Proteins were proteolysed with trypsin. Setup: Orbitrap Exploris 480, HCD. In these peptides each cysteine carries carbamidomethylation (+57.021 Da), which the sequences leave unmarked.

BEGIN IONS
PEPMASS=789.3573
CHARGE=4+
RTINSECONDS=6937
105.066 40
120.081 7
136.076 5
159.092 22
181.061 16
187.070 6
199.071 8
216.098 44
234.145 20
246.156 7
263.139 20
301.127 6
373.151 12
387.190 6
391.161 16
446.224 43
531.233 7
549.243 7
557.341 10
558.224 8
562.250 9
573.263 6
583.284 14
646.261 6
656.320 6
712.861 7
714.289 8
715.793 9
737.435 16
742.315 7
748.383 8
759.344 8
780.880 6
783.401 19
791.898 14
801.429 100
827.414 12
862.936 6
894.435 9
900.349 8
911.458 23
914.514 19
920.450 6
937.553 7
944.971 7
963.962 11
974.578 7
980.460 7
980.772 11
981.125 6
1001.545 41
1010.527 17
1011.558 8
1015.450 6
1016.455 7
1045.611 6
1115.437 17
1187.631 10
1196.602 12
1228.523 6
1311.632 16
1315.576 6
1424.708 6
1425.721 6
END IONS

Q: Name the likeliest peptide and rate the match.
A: SQGEFDHGAGELSDAASALDWVQSLHPDSK
Match confidence: 0.90

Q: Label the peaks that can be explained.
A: {"immonium F": 120.081, "immonium W": 159.092, "int GE": 187.070, "b2-17": 199.071, "b2": 216.098, "y2": 234.145, "int GELS": 387.190, "y4": 446.224, "b11^2": 558.224, "y5": 583.284, "y11^2": 656.320, "y12^2": 712.861, "b14^2": 715.793, "b15-18^2": 742.315, "y13^2": 748.383, "y7": 783.401, "y14^2": 791.898, "y15^2": 827.414, "y16^2": 862.936, "y8-17": 894.435, "y8": 911.458, "y17^2": 920.450, "y18^2": 963.962, "y28^3": 980.460, "y9": 1010.527, "b11": 1115.437, "y10": 1196.602, "b12": 1228.523, "y11": 1311.632, "y12": 1424.708, "y12 M+1": 1425.721}
Likely interfering peptide: EFNWSLPM(ox)PTIAR [z=2] - y2 246.156, b3 391.161, y5 557.341, y7 801.429, y8 914.514, y9 1001.545, y10 1187.631